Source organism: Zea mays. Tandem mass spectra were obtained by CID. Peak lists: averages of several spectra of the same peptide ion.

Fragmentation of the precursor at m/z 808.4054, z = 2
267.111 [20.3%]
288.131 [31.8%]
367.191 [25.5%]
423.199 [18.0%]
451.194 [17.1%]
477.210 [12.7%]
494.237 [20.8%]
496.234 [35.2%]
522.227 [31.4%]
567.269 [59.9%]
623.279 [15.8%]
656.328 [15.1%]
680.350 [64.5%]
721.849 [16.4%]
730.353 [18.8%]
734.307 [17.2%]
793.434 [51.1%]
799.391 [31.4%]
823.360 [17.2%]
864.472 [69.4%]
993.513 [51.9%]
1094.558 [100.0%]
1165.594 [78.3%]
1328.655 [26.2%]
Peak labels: y3 367.191 | y4 496.234 | y5 567.269 | y6 680.350 | y7 793.434 | y8 864.472 | y9 993.513 | y10 1094.558 | y11 1165.594 | y12 1328.655 | y13++ 730.353 | b3 288.131 | b4 451.194 | b5 522.227 | b6 623.279 | b8 823.360 | y12-NH3++ 656.328 | y13-NH3++ 721.849 | b7-H2O 734.307 | a4 423.199 | a5 494.237 | parent-H2O++ 799.391
Call: GVMYATEALLAEYGK
How sure: high, 99%
Competing matches: none found
Modified residues: none | Chemical formula: C73H114N16O23S | Calculated mass: 1614.7963 Da | Explained intensity: 96% | Bonds covered: 11 of 14